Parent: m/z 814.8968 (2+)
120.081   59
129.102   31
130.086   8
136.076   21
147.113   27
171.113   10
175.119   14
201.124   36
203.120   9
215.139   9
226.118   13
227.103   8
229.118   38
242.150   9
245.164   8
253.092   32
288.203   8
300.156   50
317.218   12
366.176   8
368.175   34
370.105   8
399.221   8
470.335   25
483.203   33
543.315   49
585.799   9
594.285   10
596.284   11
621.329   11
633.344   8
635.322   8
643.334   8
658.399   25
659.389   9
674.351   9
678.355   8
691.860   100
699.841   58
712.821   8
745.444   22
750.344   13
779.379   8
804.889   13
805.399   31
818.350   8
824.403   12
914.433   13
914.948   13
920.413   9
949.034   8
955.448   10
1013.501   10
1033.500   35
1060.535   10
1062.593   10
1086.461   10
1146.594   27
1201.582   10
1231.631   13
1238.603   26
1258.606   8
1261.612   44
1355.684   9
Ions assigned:
147.113 y1
317.218 y3
543.315 y5
674.351 y6
805.399 y7
920.413 y8
1033.500 y9
1146.594 y10
1261.612 y11
699.841 y12++
368.175 b3
483.203 b4
596.284 b5
824.403 b7
955.448 b8
1086.461 b9
129.102 y1-H2O
130.086 y1-NH3
203.120 a2
366.176 internal-HDI
Possible identities:
#1 VMHDILDMMPEGIK | very high, 99%
Formula: C70H117N17O21S3
Share of listed intensity explained: 38%
Protein match: Pre-mRNA-processing-splicing factor 8 (PRPF8, Q6P2Q9)
Residues: 689-702
Species: Homo sapiens
Precursor neutral mass: 1627.779 Da
Stretches of unproven order: V1-M2, P10-E11, G12-I13
Probable co-eluting peptide: DIAVEEDLSSTPLLK, charge 2, m/z 815.43; its peaks: b2 229.118, b3 300.156, b4 399.221, y4 470.335, y7 745.444

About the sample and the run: Source species: Homo sapiens. Sample conditions: material: peripheral blood mononuclear cell nuclear extract; treatment: none (nuclear proteome); extract: nuclear extract, FASP digest; method: label-free, SAX fractionation; fraction: SAX pH 4. Fragmentation method: HCD.